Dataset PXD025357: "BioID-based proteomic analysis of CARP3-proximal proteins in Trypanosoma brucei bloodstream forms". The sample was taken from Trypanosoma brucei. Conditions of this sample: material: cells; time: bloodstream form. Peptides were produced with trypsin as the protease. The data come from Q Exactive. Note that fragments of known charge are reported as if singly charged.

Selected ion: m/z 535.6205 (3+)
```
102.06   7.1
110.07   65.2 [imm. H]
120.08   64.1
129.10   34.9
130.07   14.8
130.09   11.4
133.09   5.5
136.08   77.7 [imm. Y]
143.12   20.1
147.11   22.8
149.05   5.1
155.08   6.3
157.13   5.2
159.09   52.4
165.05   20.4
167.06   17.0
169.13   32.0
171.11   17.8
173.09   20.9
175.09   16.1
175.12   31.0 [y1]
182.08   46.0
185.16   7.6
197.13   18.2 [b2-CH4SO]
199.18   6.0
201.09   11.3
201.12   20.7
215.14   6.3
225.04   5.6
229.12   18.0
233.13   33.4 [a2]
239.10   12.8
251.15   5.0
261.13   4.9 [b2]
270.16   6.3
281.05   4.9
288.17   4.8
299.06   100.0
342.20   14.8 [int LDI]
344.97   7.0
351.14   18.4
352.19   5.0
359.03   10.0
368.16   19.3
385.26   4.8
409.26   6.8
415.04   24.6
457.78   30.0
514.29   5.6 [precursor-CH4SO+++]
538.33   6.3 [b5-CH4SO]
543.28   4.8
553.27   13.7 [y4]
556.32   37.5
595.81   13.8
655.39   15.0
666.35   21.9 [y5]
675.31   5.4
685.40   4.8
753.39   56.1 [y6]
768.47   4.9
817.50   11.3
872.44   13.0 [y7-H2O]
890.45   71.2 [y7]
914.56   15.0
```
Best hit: M[+15.9949]LDILIHSLYTNR
Assignment confidence: high
Could also be: none
Molecular formula: C71H117N19O21S; Calculated mass: 1603.8392 Da; Intensity explained: 33%; Bond coverage: 6 of 12; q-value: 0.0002; Source protein: Lipophosphoglycan biosynthetic protein, putative (Tb03.28C22.1060, Q57W94); Species: Trypanosoma brucei